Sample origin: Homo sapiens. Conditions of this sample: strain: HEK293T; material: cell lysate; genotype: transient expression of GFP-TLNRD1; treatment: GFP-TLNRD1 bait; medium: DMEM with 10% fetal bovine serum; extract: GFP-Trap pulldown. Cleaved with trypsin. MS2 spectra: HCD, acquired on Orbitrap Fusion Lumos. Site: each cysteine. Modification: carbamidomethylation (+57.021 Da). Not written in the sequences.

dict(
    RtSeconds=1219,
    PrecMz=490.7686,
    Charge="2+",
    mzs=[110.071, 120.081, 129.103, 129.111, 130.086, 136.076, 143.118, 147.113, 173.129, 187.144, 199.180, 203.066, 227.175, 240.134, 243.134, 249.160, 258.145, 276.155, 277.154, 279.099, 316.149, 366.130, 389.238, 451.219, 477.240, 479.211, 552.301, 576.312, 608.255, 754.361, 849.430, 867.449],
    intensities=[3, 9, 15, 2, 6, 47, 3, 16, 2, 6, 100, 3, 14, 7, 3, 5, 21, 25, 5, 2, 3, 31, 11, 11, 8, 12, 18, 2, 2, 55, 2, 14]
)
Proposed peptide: LLSDYIEK
Probability: 99%
Mods: none
Theoretical neutral mass: 979.5226 Da
Intensity explained: 88%
Protein match: Cerebral cavernous malformations 2 protein (CCM2, Q9BSQ5)
Protein positions: 58-65
Protein's organism: Homo sapiens
Order taken from the database: S3-D4
Assigned peaks: 129.103: y1-H2O, 130.086: y1-NH3, 136.076: imm(Y), 147.113: y1, 199.180: a2, 203.066: internal-SD, 227.175: b2, 243.134: internal-IE, 249.160: internal-YI-CO, 258.145: y2-H2O, 276.155: y2, 277.154: internal-YI, 279.099: internal-DY, 316.149: internal-LSD, 366.130: internal-SDY, 389.238: y3, 479.211: internal-LSDY, 552.301: y4, 754.361: y6, 849.430: y7-H2O, 867.449: y7